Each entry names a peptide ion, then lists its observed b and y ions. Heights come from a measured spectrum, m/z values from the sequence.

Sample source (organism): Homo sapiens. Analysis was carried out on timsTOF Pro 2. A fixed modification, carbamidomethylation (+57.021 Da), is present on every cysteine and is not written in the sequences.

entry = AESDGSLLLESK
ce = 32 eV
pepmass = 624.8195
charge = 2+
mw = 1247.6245
MZ, INTENSITY, label
234.1448, 42.1, y2
288.1190, 81.4, b3
363.1874, 15.2, y3
403.1460, 37.1, b4
460.1674, 33.2, b5
476.2715, 37.1, y4
547.1995, 27.0, b6
589.3555, 39.9, y5
660.2835, 29.8, b7
702.4396, 47.2, y6
773.3676, 32.6, b8
789.4716, 58.4, y7
846.4931, 48.9, y8
886.4517, 12.9, b9
961.5201, 19.7, y9
1048.5521, 100.0, y10
1102.5262, 21.4, b11
1177.5947, 23.0, y11
$$$$

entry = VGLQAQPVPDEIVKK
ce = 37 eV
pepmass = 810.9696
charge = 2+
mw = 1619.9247
MZ, INTENSITY, label
275.2078, 88.2, y2
398.2398, 36.0, b4
469.2769, 30.9, b5
597.3355, 64.7, b6
616.4028, 30.2, y5
694.3882, 34.6, b7
793.4567, 30.2, b8
828.4825, 54.4, y7
927.5510, 44.1, y8
1024.6038, 100.0, y9
1134.5790, 33.1, b11
1152.6624, 22.8, y10
1223.6995, 33.8, y11
1346.7314, 26.5, b13
1351.7579, 21.3, y12
$$$$

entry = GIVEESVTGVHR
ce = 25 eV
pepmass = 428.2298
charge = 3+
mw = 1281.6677
MZ, INTENSITY, label
270.1812, 21.7, b3
285.1613, 24.9, y5++
312.1779, 16.5, y2
334.6956, 22.3, y6++
378.2116, 33.0, y7++
411.2463, 16.2, y3
442.7329, 56.5, y8++
468.2677, 69.3, y4
507.2542, 37.4, y9++
528.2664, 13.9, b5
556.7884, 22.9, y10++
569.3154, 100.0, y5
668.3839, 26.7, y6
714.3668, 11.0, b7
755.4159, 69.6, y7
884.4584, 43.8, y8
1013.5010, 14.2, y9
$$$$

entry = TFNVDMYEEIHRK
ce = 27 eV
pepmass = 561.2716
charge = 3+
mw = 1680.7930
MZ, INTENSITY, label
249.1234, 16.3, b2
277.1821, 21.5, y4++
303.2139, 22.3, y2
363.1663, 14.8, b3
440.2728, 11.4, y3
462.2347, 13.2, b4
487.7563, 17.9, y7++
553.2766, 18.4, y8++
553.3569, 32.4, y4
577.2617, 10.4, b5
610.7900, 32.4, y9++
660.3243, 20.7, y10++
682.3995, 19.7, y5
708.3021, 10.1, b6
717.3457, 100.0, y11++
790.8799, 19.7, y12++
811.4421, 23.3, y6
974.5054, 24.6, y7
1000.4081, 13.2, b8
1105.5459, 5.7, y8
1220.5729, 7.8, y9
1319.6412, 18.1, y10
$$$$

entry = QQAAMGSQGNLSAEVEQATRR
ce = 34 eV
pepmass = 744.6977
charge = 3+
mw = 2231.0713
MZ, INTENSITY, label
257.1244, 39.8, b2
328.1616, 32.3, b3
399.1987, 23.0, b4
530.2391, 12.8, b5
530.2807, 42.5, y9++
573.7968, 25.7, y10++
687.3602, 20.3, y12++
715.8710, 47.3, y13++
760.4060, 17.3, y6
779.9003, 35.0, y14++
823.4163, 35.8, y15++
851.9270, 71.7, y16++
859.4744, 16.4, y7
917.4472, 100.0, y17++
952.9658, 44.2, y18++
988.4844, 58.0, y19++
988.5170, 22.1, y8
1029.4871, 40.3, b20++
1146.5862, 28.8, y10
$$$$

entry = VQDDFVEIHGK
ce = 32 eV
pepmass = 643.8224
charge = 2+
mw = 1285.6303
MZ, INTENSITY, label
228.1343, 8.7, b2
341.1932, 23.7, y3
343.1612, 8.5, b3
454.2773, 26.0, y4
458.1881, 6.9, b4
583.3198, 26.3, y5
605.2566, 8.5, b5
682.3882, 18.3, y6
704.3250, 22.1, b6
829.4567, 19.7, y7
833.3676, 4.4, b7
944.4836, 29.0, y8
946.4517, 2.4, b8
1059.5105, 100.0, y9
1083.5105, 7.6, b9
1140.5320, 6.0, b10
1187.5691, 1.9, y10
$$$$

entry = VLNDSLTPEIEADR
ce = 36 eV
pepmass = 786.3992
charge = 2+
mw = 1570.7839
MZ, INTENSITY, label
327.2027, 5.9, b3
361.1830, 3.3, y3
442.2296, 8.5, b4
490.2256, 25.5, y4
529.2617, 2.8, b5
603.3097, 14.2, y5
642.3457, 19.5, b6
743.3934, 11.5, b7
829.4050, 100.0, y7
840.4462, 6.3, b8
930.4527, 44.3, y8
969.4888, 7.9, b9
1043.5367, 6.8, y9
1082.5729, 5.9, b10
1130.5688, 10.1, y10
1211.6154, 6.8, b11
1245.5957, 4.0, y11
1359.6387, 10.6, y12
$$$$

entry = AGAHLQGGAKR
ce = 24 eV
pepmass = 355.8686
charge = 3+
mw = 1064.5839
MZ, INTENSITY, label
374.2510, 28.8, y3
433.7514, 81.2, y8++
488.2939, 30.0, y5
497.7807, 100.0, y10++
616.3525, 76.3, y6
729.4366, 83.7, y7
866.4955, 55.0, y8
$$$$

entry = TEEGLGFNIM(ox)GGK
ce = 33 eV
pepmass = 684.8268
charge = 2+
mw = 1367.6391
MZ, INTENSITY, label
231.0975, 64.5, b2
261.1557, 41.1, y3
360.1401, 75.8, b3
417.1616, 21.8, b4
521.2752, 41.9, y5
530.2457, 76.6, b5
587.2672, 46.0, b6
635.3181, 83.1, y6
734.3356, 8.1, b7
782.3865, 26.6, y7
839.4080, 100.0, y8
848.3785, 51.6, b8
952.4921, 42.7, y9
961.4625, 34.7, b9
1009.5135, 40.3, y10
1138.5562, 31.4, y11
1165.5194, 8.9, b11
$$$$